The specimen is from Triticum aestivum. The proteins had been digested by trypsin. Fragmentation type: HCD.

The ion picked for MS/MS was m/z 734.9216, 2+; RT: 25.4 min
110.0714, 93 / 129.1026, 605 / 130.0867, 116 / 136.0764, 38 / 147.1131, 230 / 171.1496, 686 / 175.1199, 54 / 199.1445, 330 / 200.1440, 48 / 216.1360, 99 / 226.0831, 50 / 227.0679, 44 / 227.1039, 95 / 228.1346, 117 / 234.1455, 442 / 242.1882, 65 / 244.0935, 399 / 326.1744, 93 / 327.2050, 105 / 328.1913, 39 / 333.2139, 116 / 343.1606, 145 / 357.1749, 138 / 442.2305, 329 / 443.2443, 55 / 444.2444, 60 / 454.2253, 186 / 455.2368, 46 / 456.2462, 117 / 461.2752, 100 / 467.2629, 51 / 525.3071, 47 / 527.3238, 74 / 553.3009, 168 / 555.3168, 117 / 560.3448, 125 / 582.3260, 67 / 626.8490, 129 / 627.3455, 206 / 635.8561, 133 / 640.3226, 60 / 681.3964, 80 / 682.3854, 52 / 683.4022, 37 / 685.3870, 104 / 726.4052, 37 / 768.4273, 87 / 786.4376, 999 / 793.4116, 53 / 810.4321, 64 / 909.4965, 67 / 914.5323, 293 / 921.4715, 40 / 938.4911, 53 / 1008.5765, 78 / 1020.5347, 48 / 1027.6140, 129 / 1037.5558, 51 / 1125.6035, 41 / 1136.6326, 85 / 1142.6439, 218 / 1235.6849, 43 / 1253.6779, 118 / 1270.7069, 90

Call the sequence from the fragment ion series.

For the precursor at m/z 734.9216 in charge state 2+, the neutral mass is 1467.829 Da.

Take water plus a proton (19.018) as the start and read the y series from the C-terminus:
y1 147.1131: +128.0953 = K
y2 234.1455: +87.0324 = S
y3 333.2139: +99.0684 = V
y4 461.2752: +128.0613 = Q
y5 560.3448: +99.0696 = V
y7 786.4376: +226.0928 = maybe E + P; order not shown
y8 914.5323: +128.0947 = K
y9 1027.6140: +113.0817 = L/I
y10 1142.6439: +115.0299 = D
y11 1270.7069: +128.0630 = Q
From the last y ion to the whole peptide (MH+): 198.13 = a gap consistent with V + V

Starting from a proton (1.007), the b series reads from the N-terminus:
b2 199.1445: +198.1372 = a gap consistent with V + V
b3 327.2050: +128.0605 = Q
b4 442.2305: +115.0255 = D
b5 555.3168: +113.0863 = L/I
b6 683.4022: +128.0854 = K
b8 909.4965: +226.0943 = maybe E + P; order not shown
b9 1008.5765: +99.0800 = V
b10 1136.6326: +128.0561 = Q
b11 1235.6849: +99.0523 = V
From: last b ion; to: whole peptide (MH+ - H2O); difference: 215.14 = maybe K + S; order not shown

These steps get as far as {198.1372}QDLK{226.0943}VQVSK, leaving the gaps open. I and L are not distinguished.

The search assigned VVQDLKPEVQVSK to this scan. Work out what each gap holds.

The gap of 198.1372 is VV, calculated 198.137.
The gap of 226.0943 is PE, calculated 226.095.
Total: 1467.830 Da calculated, 1467.829 Da from the precursor.

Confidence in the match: 99%
Ion assignments: 129.1026 is y1-H2O+ | 130.0867 is y1-NH3+ | 147.1131 is y1+ | 171.1496 is a2+ | 199.1445 is b2+ | 216.1360 is y2-H2O+ | 227.1039 is internal-PE | 228.1346 is internal-VQ | 234.1455 is y2+ | 242.1882 is internal-LK | 244.0935 is internal-QD | 326.1744 is internal-PEV | 327.2050 is b3+ | 333.2139 is y3+ | 343.1606 is internal-VQD | 357.1749 is internal-QDL | 442.2305 is b4+ | 444.2444 is y4-NH3+ | 456.2462 is internal-VQDL | 461.2752 is y4+ | 527.3238 is a5+ | 553.3009 is internal-PEVQV | 555.3168 is b5+ | 560.3448 is y5+ | 626.8490 is y11-H2O++ | 627.3455 is y11-NH3++ | 635.8561 is y11++ | 683.4022 is b6+ | 685.3870 is y12++ | 726.4052 is precursor-NH3++ | 768.4273 is y7-H2O+ | 786.4376 is y7+ | 909.4965 is b8+ | 914.5323 is y8+ | 1008.5765 is b9+ | 1027.6140 is y9+ | 1125.6035 is y10-NH3+ | 1136.6326 is b10+ | 1142.6439 is y10+ | 1235.6849 is b11+ | 1253.6779 is y11-NH3+ | 1270.7069 is y11+